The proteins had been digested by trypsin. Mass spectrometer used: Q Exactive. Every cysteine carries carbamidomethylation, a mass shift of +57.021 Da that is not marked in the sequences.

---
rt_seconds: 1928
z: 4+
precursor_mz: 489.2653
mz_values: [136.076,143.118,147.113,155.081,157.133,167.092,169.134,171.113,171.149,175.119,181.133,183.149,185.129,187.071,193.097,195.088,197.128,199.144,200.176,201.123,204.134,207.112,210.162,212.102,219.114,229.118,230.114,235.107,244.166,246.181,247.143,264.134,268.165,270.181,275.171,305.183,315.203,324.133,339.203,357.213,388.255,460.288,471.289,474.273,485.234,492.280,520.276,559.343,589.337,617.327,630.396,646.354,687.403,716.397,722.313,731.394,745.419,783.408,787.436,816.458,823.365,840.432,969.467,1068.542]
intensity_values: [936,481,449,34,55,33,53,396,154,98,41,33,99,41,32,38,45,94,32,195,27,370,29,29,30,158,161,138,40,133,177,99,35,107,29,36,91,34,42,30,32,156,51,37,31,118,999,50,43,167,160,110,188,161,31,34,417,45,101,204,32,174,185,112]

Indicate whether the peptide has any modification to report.
No modification to report.

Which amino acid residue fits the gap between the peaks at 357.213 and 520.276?
The residue matching the gap of 163.063 is tyrosine (Y), residue mass 163.063.

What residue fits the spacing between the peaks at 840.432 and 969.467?
Observed 129.035, residue mass 129.043, matched to glutamate (E).

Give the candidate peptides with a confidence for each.
KVEYPVAVVEGHNNATVK (99%)

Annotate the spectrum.
b4: 520.276
imm(Y): 136.076
internal VA-CO: 143.118
y1: 147.113
internal VA: 171.113
y4-NH3++: 201.123
y9: 969.467
y8: 840.432
b5: 617.327
b6: 716.397
internal VE: 229.118
internal VV-CO: 171.149
y2: 246.181
a4: 492.280
y10: 1068.542
y6: 646.354
internal VAV: 270.181
b7: 787.436
internal VV: 199.144
internal PV-CO: 169.134
y7: 783.408
internal PV: 197.128
a5: 589.337
b3-H2O: 339.203
internal EG: 187.071
internal GH: 195.088
internal PVA: 268.165
internal EGH: 324.133
internal GH-CO: 167.092
a2: 200.176
b3: 357.213
b2-H2O: 210.162

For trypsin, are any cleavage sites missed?
It contains 1, located after K1.

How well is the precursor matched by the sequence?
The error is +0.1 ppm, given a calculated m/z of 489.2653.

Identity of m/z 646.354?
The ion y6 gives the peak at m/z 646.354; it corresponds to the last 6 residues (NNATVK), charge 1+.

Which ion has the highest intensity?
That's b4 at m/z 520.276, in other words the first 4 residues (KVEY), charge 1+.